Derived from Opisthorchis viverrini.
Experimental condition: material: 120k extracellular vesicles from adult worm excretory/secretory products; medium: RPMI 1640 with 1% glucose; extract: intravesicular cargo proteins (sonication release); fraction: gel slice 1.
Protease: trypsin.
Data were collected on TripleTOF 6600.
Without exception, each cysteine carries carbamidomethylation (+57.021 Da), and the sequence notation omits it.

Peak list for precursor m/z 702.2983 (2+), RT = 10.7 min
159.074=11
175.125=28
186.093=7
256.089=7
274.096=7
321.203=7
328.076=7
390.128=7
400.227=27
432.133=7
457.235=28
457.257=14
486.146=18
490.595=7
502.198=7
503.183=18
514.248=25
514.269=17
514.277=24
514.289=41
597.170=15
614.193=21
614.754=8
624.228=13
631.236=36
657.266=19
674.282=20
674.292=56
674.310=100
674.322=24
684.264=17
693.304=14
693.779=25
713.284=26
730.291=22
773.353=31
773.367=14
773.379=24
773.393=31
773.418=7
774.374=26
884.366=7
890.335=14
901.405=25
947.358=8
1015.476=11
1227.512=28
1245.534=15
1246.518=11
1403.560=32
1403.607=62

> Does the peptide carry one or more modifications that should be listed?
Modifications to report: none.

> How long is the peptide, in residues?
It contains 13 residues.

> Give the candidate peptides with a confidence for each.
ASDDNQVCGGPQR
Confidence: 0.99

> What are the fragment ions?
175.125 is y1, 400.227 is y3, 457.257 is y4, 514.277 is y5, 674.310 is y6, 773.367 is y7, 901.405 is y8, 1015.476 is y9, 1245.534 is y11, 159.074 is b2, 274.096 is b3, 503.183 is b5, 631.236 is b6, 730.291 is b7, 890.335 is b8, 947.358 is b9, 657.266 is y6-NH3, 1227.512 is y11-H2O, 614.754 is y11-NH3 2+, 256.089 is b3-H2O, 486.146 is b5-NH3, 614.193 is b6-NH3, 713.284 is b7-NH3, 693.304 is precursor-H2O 2+, 693.779 is precursor-NH3 2+, 1403.607 is precursor, 432.133 is int(SDDN), 1246.518 is y11 iso1

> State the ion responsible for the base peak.
The peak at m/z 674.310 is the ion y6, which here means the last 6 residues (CGGPQR), charge 1+.

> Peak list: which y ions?
y1, y3, y4, y5, y6, y7, y8, y9 and y11.

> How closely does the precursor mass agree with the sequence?
Error in ppm: -5.3 (calculated m/z 702.3020).

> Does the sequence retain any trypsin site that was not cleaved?
No.